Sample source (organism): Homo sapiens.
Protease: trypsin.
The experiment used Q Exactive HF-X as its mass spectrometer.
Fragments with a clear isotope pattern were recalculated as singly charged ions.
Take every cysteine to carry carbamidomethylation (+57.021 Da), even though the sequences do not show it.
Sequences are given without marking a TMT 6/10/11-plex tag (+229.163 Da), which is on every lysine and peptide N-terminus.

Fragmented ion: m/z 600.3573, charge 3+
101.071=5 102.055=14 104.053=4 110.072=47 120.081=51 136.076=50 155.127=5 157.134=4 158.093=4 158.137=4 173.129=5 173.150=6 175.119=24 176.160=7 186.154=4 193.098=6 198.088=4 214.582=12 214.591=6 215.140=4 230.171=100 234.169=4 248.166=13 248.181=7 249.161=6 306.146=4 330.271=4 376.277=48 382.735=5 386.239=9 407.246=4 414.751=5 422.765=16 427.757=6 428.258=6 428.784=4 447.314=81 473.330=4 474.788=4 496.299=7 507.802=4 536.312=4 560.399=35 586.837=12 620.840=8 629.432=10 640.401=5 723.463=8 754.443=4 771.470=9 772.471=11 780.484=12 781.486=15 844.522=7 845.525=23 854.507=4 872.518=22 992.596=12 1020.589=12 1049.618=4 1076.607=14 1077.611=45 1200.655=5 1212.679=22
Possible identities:
* RATVNTFGYIAK	0.99
Elemental formula: C77[13C]8H137N19[15N]2O21; Calculated mass: 1798.0507 Da; Precursor error: -0.3 ppm; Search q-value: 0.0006; From protein: Splicing factor 3B subunit 1 (SF3B1, O75533); Position in protein: 1075-1086; Measured neutral mass: 1798.050 Da
Marked peaks:
101.071=5(?) 102.055=14(?) 104.053=4(?) 110.072=47(?) 120.081=51(Imm-F) 136.076=50(Imm-Y) 155.127=5(?) 157.134=4(?) 158.093=4(?) 158.137=4(?) 173.129=5(?) 173.150=6(?) 175.119=24(?) 176.160=7(?) 186.154=4(?) 193.098=6(?) 198.088=4(?) 214.582=12(?) 214.591=6(?) 215.140=4(?) 230.171=100(cleaved tag) 234.169=4(?) 248.166=13(?) 248.181=7(?) 249.161=6(?) 306.146=4(internal TFG) 330.271=4(?) 376.277=48(y1) 382.735=5(?) 386.239=9(b5^2+) 407.246=4(?) 414.751=5(?) 422.765=16(?) 427.757=6(b6-18^2+) 428.258=6(b6-18^2+ iso1) 428.784=4(?) 447.314=81(y2) 473.330=4(?) 474.788=4(?) 496.299=7(?) 507.802=4(?) 536.312=4(?) 560.399=35(y3) 586.837=12(?) 620.840=8(?) 629.432=10(?) 640.401=5(b4-17) 723.463=8(y4) 754.443=4(b5-17) 771.470=9(b5) 772.471=11(?) 780.484=12(y5) 781.486=15(?) 844.522=7(a6) 845.525=23(?) 854.507=4(b6-18) 872.518=22(b6) 992.596=12(?) 1020.589=12(?) 1049.618=4(?) 1076.607=14(b8) 1077.611=45(?) 1200.655=5(?) 1212.679=22(?)